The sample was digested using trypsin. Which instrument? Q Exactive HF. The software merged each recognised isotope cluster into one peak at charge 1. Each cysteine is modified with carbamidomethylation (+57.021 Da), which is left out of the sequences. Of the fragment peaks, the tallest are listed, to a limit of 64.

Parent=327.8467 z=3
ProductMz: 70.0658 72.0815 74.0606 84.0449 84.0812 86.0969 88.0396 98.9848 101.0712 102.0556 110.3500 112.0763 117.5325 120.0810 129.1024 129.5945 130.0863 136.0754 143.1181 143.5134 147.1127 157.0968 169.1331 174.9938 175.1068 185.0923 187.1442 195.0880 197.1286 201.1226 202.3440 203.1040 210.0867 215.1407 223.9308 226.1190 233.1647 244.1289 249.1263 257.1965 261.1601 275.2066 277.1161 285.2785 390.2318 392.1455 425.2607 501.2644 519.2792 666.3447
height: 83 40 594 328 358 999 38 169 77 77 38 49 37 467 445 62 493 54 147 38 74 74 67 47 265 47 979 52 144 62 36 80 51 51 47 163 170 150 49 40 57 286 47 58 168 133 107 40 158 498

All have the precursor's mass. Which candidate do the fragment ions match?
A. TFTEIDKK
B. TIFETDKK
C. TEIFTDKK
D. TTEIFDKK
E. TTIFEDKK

Option E: TTIFEDKK.

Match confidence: high, 99%
Annotated peaks: y1++ 74.0606 | E-H2O immonium 84.0449 | K-NH3 immonium 84.0812 | L/I immonium 86.0969 | D immonium 88.0396 | E immonium 102.0556 | F immonium 120.0810 | y1-H2O 129.1024 | y2-NH3++ 129.5945 | y1-NH3 130.0863 | y1 147.1127 | a2 175.1068 | b2-H2O 185.0923 | internal TI-CO 187.1442 | internal TI-H2O 197.1286 | b2 203.1040 | internal TI 215.1407 | internal IF-CO 233.1647 | internal DK 244.1289 | y2-H2O 257.1965 | internal IF 261.1601 | y2 275.2066 | internal FE 277.1161 | y3 390.2318 | internal FED 392.1455 | y4-H2O 501.2644 | y4 519.2792 | y5 666.3447